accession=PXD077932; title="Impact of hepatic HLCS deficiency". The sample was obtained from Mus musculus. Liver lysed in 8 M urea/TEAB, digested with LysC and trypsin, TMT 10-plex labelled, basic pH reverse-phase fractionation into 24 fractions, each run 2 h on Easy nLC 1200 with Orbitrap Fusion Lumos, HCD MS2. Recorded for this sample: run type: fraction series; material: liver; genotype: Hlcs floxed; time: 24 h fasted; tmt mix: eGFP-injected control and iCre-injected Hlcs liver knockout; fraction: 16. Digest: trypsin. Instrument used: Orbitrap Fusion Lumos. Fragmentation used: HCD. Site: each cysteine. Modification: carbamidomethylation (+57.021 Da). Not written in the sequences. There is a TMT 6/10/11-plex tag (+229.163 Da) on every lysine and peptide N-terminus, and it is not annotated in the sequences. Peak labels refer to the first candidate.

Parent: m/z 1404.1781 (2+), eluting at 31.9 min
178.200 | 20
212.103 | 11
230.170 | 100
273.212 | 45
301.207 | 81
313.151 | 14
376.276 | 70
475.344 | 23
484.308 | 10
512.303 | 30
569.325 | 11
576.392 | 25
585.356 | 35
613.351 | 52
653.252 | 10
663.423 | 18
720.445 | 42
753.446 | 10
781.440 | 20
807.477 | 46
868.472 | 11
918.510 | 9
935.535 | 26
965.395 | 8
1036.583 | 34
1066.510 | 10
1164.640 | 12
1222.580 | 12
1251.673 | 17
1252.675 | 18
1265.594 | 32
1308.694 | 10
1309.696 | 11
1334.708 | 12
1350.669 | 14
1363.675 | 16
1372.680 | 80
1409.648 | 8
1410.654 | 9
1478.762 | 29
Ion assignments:
m/z 212.103: internal PN
m/z 230.170: cleaved tag
m/z 273.212: a1
m/z 301.207: b1
m/z 313.151: internal PNT
m/z 376.276: y1
m/z 475.344: y2
m/z 484.308: a3
m/z 512.303: b3
m/z 576.392: y3
m/z 585.356: a4
m/z 613.351: b4
m/z 663.423: y4
m/z 720.445: y5
m/z 753.446: a6
m/z 781.440: b6
m/z 807.477: y6
m/z 868.472: b7
m/z 918.510: y7-NH3
m/z 935.535: y7
m/z 1036.583: y8
m/z 1164.640: y9
m/z 1251.673: y10
m/z 1252.675: y10+i
m/z 1265.594: b12
m/z 1334.708: y11-CH4SO
m/z 1409.648: b14
m/z 1410.654: b14+i
m/z 1478.762: y13-CH4SO
Proposed sequence: APNTPASGAN[Ammonia-loss]GDGSM[Oxidation]SQTQSGSTVK
Posterior probability: 70%
Not ruled out: none found
Neutral mass: 2806.342 Da